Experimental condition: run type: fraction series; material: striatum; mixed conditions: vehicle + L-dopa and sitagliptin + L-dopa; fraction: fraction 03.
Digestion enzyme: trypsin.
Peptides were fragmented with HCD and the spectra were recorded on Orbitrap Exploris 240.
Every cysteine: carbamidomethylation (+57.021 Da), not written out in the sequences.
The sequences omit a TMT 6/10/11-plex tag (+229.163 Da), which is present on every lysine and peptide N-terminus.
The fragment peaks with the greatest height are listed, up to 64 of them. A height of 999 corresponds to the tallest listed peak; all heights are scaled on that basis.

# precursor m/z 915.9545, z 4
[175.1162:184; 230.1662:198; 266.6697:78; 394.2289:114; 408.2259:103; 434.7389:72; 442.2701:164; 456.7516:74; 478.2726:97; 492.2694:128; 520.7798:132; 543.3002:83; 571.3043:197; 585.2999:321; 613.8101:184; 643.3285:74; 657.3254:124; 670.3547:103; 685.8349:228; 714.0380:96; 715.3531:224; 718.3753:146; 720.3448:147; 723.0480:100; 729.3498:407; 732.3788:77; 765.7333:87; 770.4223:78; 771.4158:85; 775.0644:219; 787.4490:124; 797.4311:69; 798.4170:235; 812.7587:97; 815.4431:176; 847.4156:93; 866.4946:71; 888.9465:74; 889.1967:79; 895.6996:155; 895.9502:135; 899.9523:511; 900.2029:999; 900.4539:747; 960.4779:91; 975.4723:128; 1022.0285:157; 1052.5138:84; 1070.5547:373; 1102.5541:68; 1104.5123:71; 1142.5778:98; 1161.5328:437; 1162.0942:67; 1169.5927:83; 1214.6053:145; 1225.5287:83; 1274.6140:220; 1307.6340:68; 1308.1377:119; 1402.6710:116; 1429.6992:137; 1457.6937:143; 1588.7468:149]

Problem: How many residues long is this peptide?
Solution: Peptide length = 30 residues.

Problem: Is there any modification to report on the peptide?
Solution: Yes, this peptide has oxidation on M29.

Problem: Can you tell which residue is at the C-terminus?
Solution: Residue: arginine (R).

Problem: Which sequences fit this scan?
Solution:
1. SRSPGTPAGEGSGSPPKWQIGEQEFEALM(ox)R (secure)

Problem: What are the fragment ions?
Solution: y(1) 175.1162; intact tag 230.1662; b(6)++ 408.2259; y(4)-CH4SO 442.2701; b(7)++ 456.7516; b(8)++ 492.2694; b(9)++ 520.7798; b(3)-NH3 543.3002; b(10)++ 585.2999; b(11)++ 613.8101; b(12)++ 657.3254; b(17)+++ 670.3547; b(13)++ 685.8349; y(6)-CH4SO 718.3753; b(14)-H2O++ 720.3448; b(14)++ 729.3498; b(18)+++ 732.3788; b(19)+++ 775.0644; a(6) 787.4490; b(6)-H2O 797.4311; b(6)-NH3 798.4170; b(20)+++ 812.7587; b(6) 815.4431; y(7)-CH4SO 847.4156; internal PPKWQ 866.4946; precursor-CH4SO++++ 899.9523; precursor-CH4SO++++ M+1 900.2029; precursor-CH4SO++++ M+2 900.4539; b(24)+++ 960.4779; y(8)-CH4SO 975.4723; b(26)+++ 1052.5138; y(16)-CH4SO++ 1070.5547; y(16)++ 1102.5541; y(9)-CH4SO 1104.5123; y(10)-CH4SO 1161.5328; b(19)++ 1162.0942; b(10) 1169.5927; y(10) 1225.5287; y(11)-CH4SO 1274.6140; y(12)-CH4SO 1402.6710; a(14) 1429.6992; b(14) 1457.6937; y(13)-CH4SO 1588.7468

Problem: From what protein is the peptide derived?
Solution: Alpha-adducin (Add1, Q9QYC0), residues 353 to 382.

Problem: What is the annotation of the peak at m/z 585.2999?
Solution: The ion at m/z 585.2999 is b(10)++, corresponding to the first 10 residues (SRSPGTPAGE), charge 2+.